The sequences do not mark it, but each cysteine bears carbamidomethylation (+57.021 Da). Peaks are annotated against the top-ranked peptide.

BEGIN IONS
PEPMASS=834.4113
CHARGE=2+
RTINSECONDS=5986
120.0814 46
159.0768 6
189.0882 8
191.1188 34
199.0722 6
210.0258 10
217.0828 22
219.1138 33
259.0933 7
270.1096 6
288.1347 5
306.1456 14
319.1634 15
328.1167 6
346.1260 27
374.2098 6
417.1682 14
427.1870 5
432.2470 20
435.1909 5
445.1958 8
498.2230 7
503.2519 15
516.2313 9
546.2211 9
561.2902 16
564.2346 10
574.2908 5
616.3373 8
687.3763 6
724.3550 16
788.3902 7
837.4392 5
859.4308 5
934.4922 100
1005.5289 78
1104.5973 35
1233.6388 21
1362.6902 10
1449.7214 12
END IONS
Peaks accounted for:
120.0814 → F immonium
159.0768 → int AS
189.0882 → int SE-CO
191.1188 → a2
199.0722 → int SE-H2O
217.0828 → int SE
219.1138 → b2
259.0933 → int EE
288.1347 → b3-H2O
306.1456 → b3
319.1634 → y3
328.1167 → int SEE-H2O
346.1260 → int SEE
374.2098 → int PLY
432.2470 → y4
435.1909 → b4
445.1958 → int SEEV
503.2519 → int PLYE
546.2211 → b5-H2O
561.2902 → y5
564.2346 → b5
616.3373 → int PLYEI
724.3550 → y6
837.4392 → y7
934.4922 → y8
1005.5289 → y9
1104.5973 → y10
1233.6388 → y11
1362.6902 → y12
1449.7214 → y13
Best hit: FASEEVAPLYEIGDK
ID confidence: 0.99
Modified residues: none | Molecular formula: C76H114N16O26 | Error: -0.6 ppm | Share of listed intensity explained: 89% | Cleavages seen: 11 of 14 | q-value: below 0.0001 | Neutral mass: 1666.808 Da | Stretches of unproven order: F1-A2, G13-K15

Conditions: The protease here was trypsin. The spectra were recorded on Q Exactive.